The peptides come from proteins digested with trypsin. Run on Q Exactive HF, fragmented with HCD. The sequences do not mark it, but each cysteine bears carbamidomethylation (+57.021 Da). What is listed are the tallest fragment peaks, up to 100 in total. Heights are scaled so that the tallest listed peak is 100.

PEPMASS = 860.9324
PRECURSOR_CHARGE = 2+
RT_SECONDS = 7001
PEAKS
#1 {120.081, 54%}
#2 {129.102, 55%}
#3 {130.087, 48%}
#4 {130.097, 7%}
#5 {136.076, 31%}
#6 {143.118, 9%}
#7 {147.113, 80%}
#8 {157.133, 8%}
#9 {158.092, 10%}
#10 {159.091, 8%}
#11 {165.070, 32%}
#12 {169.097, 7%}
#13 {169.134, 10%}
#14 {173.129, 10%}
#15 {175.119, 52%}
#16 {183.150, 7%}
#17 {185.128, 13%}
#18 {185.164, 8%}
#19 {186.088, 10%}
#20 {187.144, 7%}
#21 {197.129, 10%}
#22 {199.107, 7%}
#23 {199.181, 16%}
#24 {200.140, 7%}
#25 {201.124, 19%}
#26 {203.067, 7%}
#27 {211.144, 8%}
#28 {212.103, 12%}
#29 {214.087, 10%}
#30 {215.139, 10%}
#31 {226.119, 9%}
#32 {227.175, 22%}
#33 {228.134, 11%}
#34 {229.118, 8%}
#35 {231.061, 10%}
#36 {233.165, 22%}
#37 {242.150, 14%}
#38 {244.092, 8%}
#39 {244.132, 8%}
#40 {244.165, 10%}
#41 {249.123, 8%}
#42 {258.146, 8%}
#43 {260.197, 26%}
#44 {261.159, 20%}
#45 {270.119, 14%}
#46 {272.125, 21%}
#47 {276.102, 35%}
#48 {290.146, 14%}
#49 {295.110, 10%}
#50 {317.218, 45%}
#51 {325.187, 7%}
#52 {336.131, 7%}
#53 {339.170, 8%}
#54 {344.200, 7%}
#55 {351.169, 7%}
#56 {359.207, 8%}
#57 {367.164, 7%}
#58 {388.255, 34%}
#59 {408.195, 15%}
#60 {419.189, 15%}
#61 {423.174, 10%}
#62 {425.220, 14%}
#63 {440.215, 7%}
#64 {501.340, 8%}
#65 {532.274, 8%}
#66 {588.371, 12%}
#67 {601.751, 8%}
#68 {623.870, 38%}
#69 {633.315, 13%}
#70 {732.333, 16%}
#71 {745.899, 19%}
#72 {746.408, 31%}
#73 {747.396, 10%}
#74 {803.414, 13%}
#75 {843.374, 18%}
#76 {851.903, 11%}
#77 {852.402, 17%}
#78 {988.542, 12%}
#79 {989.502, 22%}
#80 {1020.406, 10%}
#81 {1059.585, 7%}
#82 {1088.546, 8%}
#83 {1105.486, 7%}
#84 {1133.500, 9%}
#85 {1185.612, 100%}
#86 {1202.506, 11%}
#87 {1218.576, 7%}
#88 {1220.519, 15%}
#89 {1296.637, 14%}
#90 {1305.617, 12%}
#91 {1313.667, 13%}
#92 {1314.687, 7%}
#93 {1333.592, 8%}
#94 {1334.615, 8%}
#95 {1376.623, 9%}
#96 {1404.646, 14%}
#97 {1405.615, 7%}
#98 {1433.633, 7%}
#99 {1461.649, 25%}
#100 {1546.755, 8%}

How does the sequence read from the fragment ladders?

In neutral form, the 2+ precursor at m/z 860.9324 has a mass of 1719.850 Da.

Reading the y ions from the C-terminus, with water plus a proton (19.018) as the start:
y1 147.113: +128.095 = K
y2 260.197: +113.084 = L/I
y3 317.218: +57.021 = G
y4 388.255: +71.037 = A
y5 501.340: +113.085 = L/I
y6 588.371: +87.031 = S
From the last y ion up to MH+: 1132.49 = an open gap

The b ladder begins at 1.007 (a proton) and is read from the N-terminus:
b2 231.061: +230.054 = maybe D + D
b ion 1020.406: +789.345 = an open gap
b ion 1133.500: +113.094 = L/I
b ion 1220.519: +87.019 = S
b ion 1333.592: +113.073 = L/I
b ion 1404.646: +71.054 = A
b ion 1461.649: +57.003 = G
Beyond the last b ion, up to the whole peptide (MH+, less water): 241.20 = possibly K + L/I (order not shown)

Reading, N- to C-terminus: (230.054 Da)(789.345 Da)LSLAGLK (unresolved stretches are given as masses). L = Leu or Ile.

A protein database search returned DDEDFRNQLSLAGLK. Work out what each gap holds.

DD accounts for the 230.054 gap (calc. 230.054).
EDFRNQ accounts for the 789.345 gap (calc. 789.341).
Whole peptide: calculated 1719.843 Da, measured 1719.850.

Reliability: firm, 99%
Interpreted peaks: y1 +K = 147.113; y2 +L = 260.197; y3 +G = 317.218; y4 +A = 388.255; y5 +L = 501.340; y6 +S = 588.371; y11^2 = 623.870; y13^2 +ED = 745.899; y14^2 +D = 803.414; b2 +DD = 231.061; b8 = 1020.406; b9 +L = 1133.500; b10 +S = 1220.519; b11 +L = 1333.592; b12 +A = 1404.646; b13 +G = 1461.649; y1-H2O = 129.102; y1-NH3 = 130.087; b10-H2O = 1202.506; b10-H2O^2 = 601.751; a2 = 203.067; a9 = 1105.486; int. LAG = 242.150; imm(F) = 120.081